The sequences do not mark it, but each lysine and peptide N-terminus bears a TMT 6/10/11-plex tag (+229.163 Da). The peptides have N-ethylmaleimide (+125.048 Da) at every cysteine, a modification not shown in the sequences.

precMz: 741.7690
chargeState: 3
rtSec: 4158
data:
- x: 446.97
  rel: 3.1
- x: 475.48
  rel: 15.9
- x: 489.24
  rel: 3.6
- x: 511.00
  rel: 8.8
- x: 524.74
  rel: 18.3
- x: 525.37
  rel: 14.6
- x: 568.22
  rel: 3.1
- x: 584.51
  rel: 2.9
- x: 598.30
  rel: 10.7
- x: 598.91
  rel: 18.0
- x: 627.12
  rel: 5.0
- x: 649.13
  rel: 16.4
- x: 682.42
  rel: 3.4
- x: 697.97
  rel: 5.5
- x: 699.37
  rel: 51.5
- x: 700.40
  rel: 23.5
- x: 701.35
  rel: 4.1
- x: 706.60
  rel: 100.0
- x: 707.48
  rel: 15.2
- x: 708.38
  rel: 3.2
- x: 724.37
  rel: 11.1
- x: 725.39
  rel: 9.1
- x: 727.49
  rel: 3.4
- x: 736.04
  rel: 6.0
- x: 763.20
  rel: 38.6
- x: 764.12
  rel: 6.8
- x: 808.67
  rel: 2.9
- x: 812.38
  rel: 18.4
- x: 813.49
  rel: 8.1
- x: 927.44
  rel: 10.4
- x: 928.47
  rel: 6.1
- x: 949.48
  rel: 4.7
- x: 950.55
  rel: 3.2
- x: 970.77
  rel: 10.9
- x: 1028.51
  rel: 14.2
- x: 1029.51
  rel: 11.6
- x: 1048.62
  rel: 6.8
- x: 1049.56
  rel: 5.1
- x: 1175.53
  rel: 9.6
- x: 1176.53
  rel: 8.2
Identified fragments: 489.24 y(4), 699.37 y(6) +PI, 812.38 y(7) +I, 927.44 y(8) +D, 1028.51 y(9) +T, 1175.53 y(10) +F, 724.37 b(5), 949.48 b(8) +PAG, 475.48 b(8)(2+), 1048.62 b(9) +V, 524.74 b(9)(2+), 598.30 b(10)(2+) +F, 649.13 b(11)(2+) +T, 706.60 b(12)(2+) +D, 763.20 b(13)(2+) +I, 700.40 y(6) isotope, 813.49 y(7) isotope, 928.47 y(8) isotope, 950.55 b(8) isotope, 1029.51 y(9) isotope, 1049.56 b(9) isotope, 1176.53 y(10) isotope
Match: RVAPAPAGVFTDIPISNIR (99%)
Precursor error: +5.1 ppm
Explained intensity: 76%
Bond coverage: 8 of 18
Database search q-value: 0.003
Protein: Dihydrolipoyllysine-residue acetyltransferase component of pyruvate dehydrogenase complex, mitochondrial (Dlat, Q8BMF4)
Protein positions: 406-424
Measured neutral mass: 2222.285 Da
Specificity: one end was not made by the enzyme
Residues whose order the peaks leave open: R1-A5, P6-G8, P14-I15, S16-R19

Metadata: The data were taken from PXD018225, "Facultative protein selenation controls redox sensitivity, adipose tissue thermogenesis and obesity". The analysed material came from Mus musculus. Protease used: trypsin. Mass spectrometer LTQ Orbitrap Velos, fragmentation CID. Fragments were measured at unit resolution, so match them within 0.5 m/z.